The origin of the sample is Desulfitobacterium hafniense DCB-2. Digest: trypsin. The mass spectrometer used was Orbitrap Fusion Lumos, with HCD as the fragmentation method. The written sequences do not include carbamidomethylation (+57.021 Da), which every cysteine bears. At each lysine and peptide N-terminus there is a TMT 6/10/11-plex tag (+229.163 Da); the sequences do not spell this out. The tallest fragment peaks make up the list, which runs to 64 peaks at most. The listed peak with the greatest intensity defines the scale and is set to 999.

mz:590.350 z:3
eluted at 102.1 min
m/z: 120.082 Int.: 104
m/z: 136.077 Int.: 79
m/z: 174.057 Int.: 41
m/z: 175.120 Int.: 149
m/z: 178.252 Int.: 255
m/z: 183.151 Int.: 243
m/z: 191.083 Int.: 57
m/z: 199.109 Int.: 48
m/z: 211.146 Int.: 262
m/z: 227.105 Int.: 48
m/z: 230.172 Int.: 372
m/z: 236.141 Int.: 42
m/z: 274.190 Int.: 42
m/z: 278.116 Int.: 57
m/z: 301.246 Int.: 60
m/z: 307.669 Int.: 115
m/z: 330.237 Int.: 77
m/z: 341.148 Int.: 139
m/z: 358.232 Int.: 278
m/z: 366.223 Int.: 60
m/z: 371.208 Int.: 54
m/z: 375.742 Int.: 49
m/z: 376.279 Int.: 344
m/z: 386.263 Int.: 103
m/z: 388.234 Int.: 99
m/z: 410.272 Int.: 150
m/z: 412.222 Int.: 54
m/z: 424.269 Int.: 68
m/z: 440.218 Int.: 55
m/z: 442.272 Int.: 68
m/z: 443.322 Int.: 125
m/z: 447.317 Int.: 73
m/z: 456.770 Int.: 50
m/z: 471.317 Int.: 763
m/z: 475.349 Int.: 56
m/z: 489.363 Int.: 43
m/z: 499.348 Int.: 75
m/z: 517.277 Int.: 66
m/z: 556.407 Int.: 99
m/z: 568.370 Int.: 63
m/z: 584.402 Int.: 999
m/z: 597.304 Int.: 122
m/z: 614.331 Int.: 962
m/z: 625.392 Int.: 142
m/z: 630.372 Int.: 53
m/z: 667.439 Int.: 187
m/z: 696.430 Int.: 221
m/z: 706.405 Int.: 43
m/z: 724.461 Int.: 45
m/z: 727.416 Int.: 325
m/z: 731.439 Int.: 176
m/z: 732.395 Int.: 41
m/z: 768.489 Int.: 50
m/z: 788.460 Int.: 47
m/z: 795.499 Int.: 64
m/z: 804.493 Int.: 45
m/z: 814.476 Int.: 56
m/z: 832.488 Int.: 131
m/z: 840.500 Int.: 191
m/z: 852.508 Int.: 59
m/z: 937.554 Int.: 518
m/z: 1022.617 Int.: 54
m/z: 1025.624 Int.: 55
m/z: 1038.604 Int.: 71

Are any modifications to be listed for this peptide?
Yes, it is modified: oxidation on M5.

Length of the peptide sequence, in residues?
It has 14 residues.

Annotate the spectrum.
b4 at 584.402, y5 at 614.331, b3 at 471.317, y8 at 937.554, whole tag at 230.172, y6 at 727.416, b2 at 358.232, int. PL at 211.146, int. PL-28 at 183.151, y7 at 840.500, b5-64 at 667.439, b5 at 731.439, y1 at 175.120, int. PEN at 341.148, b6 at 832.488, a3 at 443.322, y5-17 at 597.304, y5^2 at 307.669, a4 at 556.407, y3 at 388.234, a2 at 330.237, y9 at 1038.604, y4 at 517.277, b6-18 at 814.476, int. PENV at 440.218, y3-17 at 371.208, b6-64 at 768.489, int. TP at 199.109, int. PE at 227.105, a6 at 804.493, y12^2 at 706.405, y2 at 274.190

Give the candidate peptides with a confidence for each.
GALLM[Oxidation]TPLLPENVR
Certainty: 99%

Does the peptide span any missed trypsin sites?
It has none.

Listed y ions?
y1, y2, y3, y4, y5, y6, y7, y8, y9 and y12.

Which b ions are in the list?
b2, b3, b4, b5 and b6.

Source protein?
Anti-sigma-W factor RsiW (Dhaf_2249, B8FSR9), residues 317 to 330.